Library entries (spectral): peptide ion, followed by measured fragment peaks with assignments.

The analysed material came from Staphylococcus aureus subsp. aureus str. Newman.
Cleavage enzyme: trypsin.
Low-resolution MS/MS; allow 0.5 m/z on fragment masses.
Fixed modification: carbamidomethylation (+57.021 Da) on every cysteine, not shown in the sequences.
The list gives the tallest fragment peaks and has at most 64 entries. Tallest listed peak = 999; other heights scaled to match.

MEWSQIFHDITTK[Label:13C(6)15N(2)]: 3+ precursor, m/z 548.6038
188.03 = 11, 233.06 = 35 a2+,
261.09 = 52 b2+, 435.22 = 12,
447.10 = 12, 456.43 = 12,
491.78 = 20, 501.22 = 14,
503.11 = 25, 530.33 = 32 b8++,
531.30 = 75, 532.72 = 80,
536.72 = 37, 539.61 = 24,
599.35 = 101 y10++, 599.96 = 30,
626.39 = 12, 630.12 = 11,
644.46 = 22 b10++, 655.37 = 12,
679.80 = 12, 683.69 = 41,
692.52 = 999 y11++, 693.50 = 22,
722.35 = 14 y6+, 748.15 = 44,
749.30 = 11, 757.04 = 289 y12++,
762.36 = 21, 869.61 = 14
Match confidence: very strong, 99%

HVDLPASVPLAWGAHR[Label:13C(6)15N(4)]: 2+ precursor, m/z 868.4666
334.17 = 100 b3-H2O+, 352.26 = 98 b3+,
409.27 = 92, 450.30 = 52 y4+,
465.30 = 247 b4+, 480.26 = 129,
481.43 = 64, 553.44 = 65,
608.39 = 63, 636.49 = 149 y5+ or y12++,
642.45 = 54, 665.47 = 251,
666.50 = 204, 667.49 = 54,
707.42 = 66 y6+, 720.50 = 67 b7+,
738.58 = 77, 739.56 = 55,
750.49 = 87 y14++, 768.94 = 77,
794.51 = 214, 795.46 = 231,
801.56 = 149 b8-H2O+, 819.55 = 278 b8+,
820.54 = 90 y7+, 850.85 = 207,
851.64 = 183, 859.75 = 211 precursor-H2O++,
917.63 = 709 y8+, 918.70 = 234 y8+ isotope,
924.67 = 83, 925.65 = 59,
980.55 = 186, 981.60 = 257,
982.63 = 100, 1016.75 = 104 y9+,
1053.37 = 61, 1054.80 = 80,
1070.67 = 61, 1071.69 = 66,
1094.66 = 166, 1095.65 = 352,
1096.66 = 87, 1103.76 = 102 y10+,
1165.68 = 136, 1166.71 = 331,
1167.77 = 123, 1174.84 = 79 y11+,
1236.74 = 157, 1237.73 = 404,
1238.69 = 202, 1256.79 = 78,
1271.83 = 999 y12+, 1272.82 = 571 y12+ isotope,
1273.73 = 56, 1327.86 = 56,
1350.85 = 106, 1351.83 = 56,
1384.93 = 126 y13+, 1385.94 = 113 y13+ isotope,
1474.96 = 68, 1499.96 = 240 y14+,
1501.00 = 154 y14+ isotope, 1537.05 = 74
Match confidence: very strong, 99%

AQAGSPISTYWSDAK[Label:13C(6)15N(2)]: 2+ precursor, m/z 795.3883
316.12 = 49, 415.16 = 52 b5+,
444.35 = 44, 514.33 = 53,
535.40 = 45, 536.29 = 71,
552.37 = 140, 607.36 = 71 b7-H2O+,
614.27 = 174 y5+, 622.60 = 97,
625.30 = 81 b7+, 629.02 = 116,
637.69 = 106, 641.41 = 84,
671.73 = 96, 685.51 = 185,
692.14 = 110, 694.39 = 115 b8-H2O+,
695.77 = 130, 722.55 = 97,
743.31 = 104, 768.67 = 148,
777.48 = 999 y6+, 778.42 = 119 y6+ isotope,
785.78 = 123, 786.59 = 147 precursor-H2O++,
860.20 = 84, 867.03 = 114,
878.59 = 115 y7+, 879.54 = 79 y7+ isotope,
899.85 = 65, 916.04 = 65,
934.71 = 59, 939.93 = 51,
957.59 = 76, 958.48 = 425 b10-H2O+,
965.53 = 296 y8+, 976.79 = 54,
991.29 = 93, 992.17 = 100,
1026.77 = 99, 1027.74 = 58,
1028.71 = 67, 1059.54 = 426,
1078.73 = 56 y9+, 1083.57 = 52,
1112.52 = 62, 1113.36 = 51,
1162.64 = 51 b11+, 1169.41 = 64,
1170.66 = 51, 1174.59 = 103,
1175.65 = 942 y10+, 1187.70 = 172,
1201.57 = 61, 1256.59 = 58,
1262.71 = 89 y11+, 1274.72 = 136,
1319.75 = 187 y12+, 1330.67 = 69,
1372.84 = 58 y13-H2O+, 1390.69 = 225 y13+,
1425.61 = 88, 1443.75 = 117
Match confidence: very strong, 99%